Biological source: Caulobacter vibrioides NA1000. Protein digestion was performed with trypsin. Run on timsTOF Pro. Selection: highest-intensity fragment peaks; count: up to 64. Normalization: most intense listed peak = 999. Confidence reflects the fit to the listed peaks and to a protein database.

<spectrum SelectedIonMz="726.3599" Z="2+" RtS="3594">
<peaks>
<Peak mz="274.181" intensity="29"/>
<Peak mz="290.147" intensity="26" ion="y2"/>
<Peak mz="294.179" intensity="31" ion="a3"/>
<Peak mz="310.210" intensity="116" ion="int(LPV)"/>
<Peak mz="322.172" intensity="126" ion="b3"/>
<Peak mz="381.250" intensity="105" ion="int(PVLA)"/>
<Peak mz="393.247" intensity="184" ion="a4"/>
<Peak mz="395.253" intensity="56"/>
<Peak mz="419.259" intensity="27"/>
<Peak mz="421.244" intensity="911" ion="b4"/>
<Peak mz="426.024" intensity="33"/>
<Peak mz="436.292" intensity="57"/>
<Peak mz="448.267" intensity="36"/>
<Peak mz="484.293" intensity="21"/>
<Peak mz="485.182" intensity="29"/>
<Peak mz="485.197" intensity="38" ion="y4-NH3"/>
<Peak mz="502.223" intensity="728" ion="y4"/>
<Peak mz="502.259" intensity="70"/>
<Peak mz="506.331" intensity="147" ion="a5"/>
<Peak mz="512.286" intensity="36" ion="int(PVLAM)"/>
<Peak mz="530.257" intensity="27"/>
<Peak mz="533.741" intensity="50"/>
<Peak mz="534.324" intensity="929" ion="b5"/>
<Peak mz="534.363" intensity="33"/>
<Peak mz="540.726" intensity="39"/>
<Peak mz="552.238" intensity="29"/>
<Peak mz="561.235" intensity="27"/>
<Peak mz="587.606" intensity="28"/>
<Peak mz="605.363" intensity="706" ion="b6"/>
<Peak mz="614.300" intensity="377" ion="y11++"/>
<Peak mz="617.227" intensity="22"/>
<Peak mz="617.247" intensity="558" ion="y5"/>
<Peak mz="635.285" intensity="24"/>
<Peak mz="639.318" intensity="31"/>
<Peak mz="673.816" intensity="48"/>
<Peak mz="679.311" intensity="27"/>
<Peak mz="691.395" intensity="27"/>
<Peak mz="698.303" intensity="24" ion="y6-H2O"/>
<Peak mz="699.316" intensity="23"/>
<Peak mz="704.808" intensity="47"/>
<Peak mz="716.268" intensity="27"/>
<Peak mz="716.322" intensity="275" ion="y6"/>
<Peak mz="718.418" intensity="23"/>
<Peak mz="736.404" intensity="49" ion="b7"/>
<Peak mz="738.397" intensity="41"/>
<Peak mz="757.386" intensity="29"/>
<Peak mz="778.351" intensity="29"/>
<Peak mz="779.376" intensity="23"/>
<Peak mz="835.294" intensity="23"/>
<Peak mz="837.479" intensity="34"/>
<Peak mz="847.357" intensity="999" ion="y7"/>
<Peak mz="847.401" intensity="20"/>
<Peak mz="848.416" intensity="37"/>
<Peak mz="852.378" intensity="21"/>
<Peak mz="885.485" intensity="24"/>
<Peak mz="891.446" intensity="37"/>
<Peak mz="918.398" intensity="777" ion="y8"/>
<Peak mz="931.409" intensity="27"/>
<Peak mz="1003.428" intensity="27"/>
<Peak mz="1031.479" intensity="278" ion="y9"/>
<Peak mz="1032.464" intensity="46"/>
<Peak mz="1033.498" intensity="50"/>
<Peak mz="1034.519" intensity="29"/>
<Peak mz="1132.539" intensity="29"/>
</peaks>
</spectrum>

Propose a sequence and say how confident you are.
[-17.0265]-QLPVLAMVDPDDR
Reliability: 0.99

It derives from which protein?
Response regulator PleD (pleD, B8GZM2), residues 225 to 237.

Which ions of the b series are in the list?
b3, b4, b5, b6 and b7.